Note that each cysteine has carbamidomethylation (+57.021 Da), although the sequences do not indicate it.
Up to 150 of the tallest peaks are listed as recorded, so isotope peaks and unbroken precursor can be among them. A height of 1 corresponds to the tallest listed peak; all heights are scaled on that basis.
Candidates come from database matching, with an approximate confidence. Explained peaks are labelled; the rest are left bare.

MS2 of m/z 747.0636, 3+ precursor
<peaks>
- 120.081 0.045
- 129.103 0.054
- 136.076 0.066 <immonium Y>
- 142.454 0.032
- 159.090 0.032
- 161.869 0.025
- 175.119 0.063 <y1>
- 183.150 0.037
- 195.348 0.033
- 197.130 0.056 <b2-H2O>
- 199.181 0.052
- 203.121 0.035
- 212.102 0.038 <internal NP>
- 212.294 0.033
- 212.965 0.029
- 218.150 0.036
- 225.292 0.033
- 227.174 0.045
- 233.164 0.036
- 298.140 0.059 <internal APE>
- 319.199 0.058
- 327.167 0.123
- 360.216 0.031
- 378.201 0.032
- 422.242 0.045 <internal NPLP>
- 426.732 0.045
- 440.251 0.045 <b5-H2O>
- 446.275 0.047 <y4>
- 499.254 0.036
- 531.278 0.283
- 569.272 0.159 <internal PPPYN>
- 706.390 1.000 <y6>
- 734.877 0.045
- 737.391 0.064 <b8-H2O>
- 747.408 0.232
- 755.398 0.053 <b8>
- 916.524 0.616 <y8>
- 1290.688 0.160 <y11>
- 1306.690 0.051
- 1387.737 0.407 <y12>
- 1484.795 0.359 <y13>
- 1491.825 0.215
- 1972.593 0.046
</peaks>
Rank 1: ITATAPEAPPPYNPLPYTAVR [90%]
Chemical formula: C104H159N25O30
Calculated mass: 2238.1685 Da
Error: +0.2 ppm
Share of listed intensity explained: 65%
Bonds covered: 7 of 20
Protein's organism: Trichoplusia ni
Measured neutral mass: 2238.169 Da
Order taken from the database: I1-A8, P11-N13, P14-L15, P16-Y17, T18-V20

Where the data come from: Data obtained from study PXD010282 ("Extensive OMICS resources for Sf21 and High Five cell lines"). The study's record names Spodoptera frugiperda and Trichoplusia ni. Experimental condition: strain: High Five; material: cells; extract: tryptic peptides, high pH reversed-phase prefractionated; method: MaxQuant Andromeda peak list, HCD FTMS. The digest was prepared with trypsin. Processing: isotope clusters collapsed and converted to charge 1; other peaks left as measured.